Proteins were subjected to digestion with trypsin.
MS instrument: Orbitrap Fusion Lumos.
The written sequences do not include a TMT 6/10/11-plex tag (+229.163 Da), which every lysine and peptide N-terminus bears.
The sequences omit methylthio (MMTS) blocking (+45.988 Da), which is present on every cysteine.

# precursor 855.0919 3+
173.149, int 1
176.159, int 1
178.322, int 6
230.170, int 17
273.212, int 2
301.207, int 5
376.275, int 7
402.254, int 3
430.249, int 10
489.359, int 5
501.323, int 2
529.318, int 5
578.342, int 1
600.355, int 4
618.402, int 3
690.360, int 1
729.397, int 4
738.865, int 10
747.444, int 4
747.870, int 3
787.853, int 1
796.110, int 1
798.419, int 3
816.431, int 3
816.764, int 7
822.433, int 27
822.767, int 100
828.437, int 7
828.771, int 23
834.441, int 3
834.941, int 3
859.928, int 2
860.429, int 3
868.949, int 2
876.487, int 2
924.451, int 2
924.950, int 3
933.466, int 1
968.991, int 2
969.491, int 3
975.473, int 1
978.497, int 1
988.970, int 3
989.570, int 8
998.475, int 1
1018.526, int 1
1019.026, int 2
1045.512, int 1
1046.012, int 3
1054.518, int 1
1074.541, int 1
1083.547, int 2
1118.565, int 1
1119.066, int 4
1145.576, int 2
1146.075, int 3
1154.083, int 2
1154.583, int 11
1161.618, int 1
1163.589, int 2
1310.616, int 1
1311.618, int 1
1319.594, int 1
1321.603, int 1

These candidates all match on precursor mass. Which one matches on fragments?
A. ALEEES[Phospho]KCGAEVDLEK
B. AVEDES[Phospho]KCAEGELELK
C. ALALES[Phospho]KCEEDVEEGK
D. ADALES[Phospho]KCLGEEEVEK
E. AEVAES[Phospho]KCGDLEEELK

Select E (AEVAES[Phospho]KCGDLEEELK).

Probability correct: 0.99
Annotation:
230.170 whole tag
273.212 a1
301.207 b1
376.275 y1
402.254 a2
430.249 b2
489.359 y2
501.323 a3
529.318 b3
578.342 b7-H3PO4++
600.355 b4
618.402 y3
729.397 b5
738.865 b10-H3PO4++
747.444 y4
787.853 b10++
798.419 b6-H3PO4
822.433 parent-H3PO4+++
834.441 y10++
834.941 y10++ 13C
859.928 b12-H3PO4++
860.429 b12-H3PO4++ 13C
868.949 y11-H3PO4++
876.487 y5
924.451 b13-H3PO4++
924.950 b13-H3PO4++ 13C
933.466 y12-H3PO4++
968.991 y13-H3PO4++
969.491 y13-H3PO4++ 13C
988.970 b14-H3PO4++
989.570 y6
1018.526 y14-H3PO4++
1019.026 y14-H3PO4++ 13C
1045.512 b15-H3PO4++
1046.012 b15-H3PO4++ 13C
1161.618 y8
1310.616 y9
1311.618 y9 13C